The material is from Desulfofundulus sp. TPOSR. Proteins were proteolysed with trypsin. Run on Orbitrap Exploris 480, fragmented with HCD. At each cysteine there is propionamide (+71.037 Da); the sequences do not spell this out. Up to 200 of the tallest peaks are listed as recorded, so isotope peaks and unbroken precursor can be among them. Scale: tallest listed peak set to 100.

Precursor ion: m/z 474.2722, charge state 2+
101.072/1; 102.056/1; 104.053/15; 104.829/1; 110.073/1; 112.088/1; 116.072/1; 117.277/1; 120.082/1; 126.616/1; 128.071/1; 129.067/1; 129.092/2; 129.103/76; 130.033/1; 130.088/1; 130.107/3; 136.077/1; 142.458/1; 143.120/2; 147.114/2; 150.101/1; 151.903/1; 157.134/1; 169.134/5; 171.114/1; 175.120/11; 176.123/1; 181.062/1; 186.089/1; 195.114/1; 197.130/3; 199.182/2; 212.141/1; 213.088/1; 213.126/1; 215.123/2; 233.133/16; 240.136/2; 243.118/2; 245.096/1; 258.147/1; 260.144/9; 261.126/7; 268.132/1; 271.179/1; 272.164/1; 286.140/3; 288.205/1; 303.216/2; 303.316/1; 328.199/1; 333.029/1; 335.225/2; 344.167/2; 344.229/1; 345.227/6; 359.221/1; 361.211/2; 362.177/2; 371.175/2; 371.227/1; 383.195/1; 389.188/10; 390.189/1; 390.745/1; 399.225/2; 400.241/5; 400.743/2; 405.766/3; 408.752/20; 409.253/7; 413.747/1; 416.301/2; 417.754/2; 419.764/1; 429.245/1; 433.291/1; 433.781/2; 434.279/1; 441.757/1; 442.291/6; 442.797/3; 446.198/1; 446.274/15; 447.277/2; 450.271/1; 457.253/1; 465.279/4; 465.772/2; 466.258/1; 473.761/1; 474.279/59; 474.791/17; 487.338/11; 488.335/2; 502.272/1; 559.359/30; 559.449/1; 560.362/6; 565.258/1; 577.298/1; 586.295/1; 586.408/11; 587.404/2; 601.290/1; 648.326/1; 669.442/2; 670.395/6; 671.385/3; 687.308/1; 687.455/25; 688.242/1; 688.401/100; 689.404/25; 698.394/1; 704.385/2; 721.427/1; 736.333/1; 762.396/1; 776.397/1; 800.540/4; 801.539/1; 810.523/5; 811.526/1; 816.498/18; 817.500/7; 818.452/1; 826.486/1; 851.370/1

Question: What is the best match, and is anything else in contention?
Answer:
* MKELTGIR (almost certain, 99%)

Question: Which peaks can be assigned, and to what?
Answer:
imm(E)	102.056
imm(M)	104.053
imm(R-NH3)	112.088
int GI-CO	143.120
int GI	171.114
y1	175.120
y1 13C	176.123
int KE-H2O	240.136
b2-NH3	243.118
int KE	258.147
b2	260.144
y2-NH3	271.179
int LTG	272.164
y2	288.205
y3-NH3	328.199
y3	345.227
b3-H2O	371.175
b3	389.188
b3 13C	390.189
y7-NH3(2+)	400.241
y7-NH3(2+) 13C	400.743
y7(2+)	408.752
y7(2+) 13C	409.253
y4-NH3	429.245
y4	446.274
y4 13C	447.277
a4	474.279
b4	502.272
y5	559.359
y5 13C	560.362
b5-NH3	586.295
y6-H2O	670.395
y6	688.401
y6 13C	689.404
y7	816.498
y7 13C	817.500
Likely also present: M[+15.9949]LTVAIKR/2 at m/z 474.29, with b2 261.126, y2 303.216, b3 362.177, y3 416.301, y4 487.338, y5 586.408, y6 687.455, y7 800.540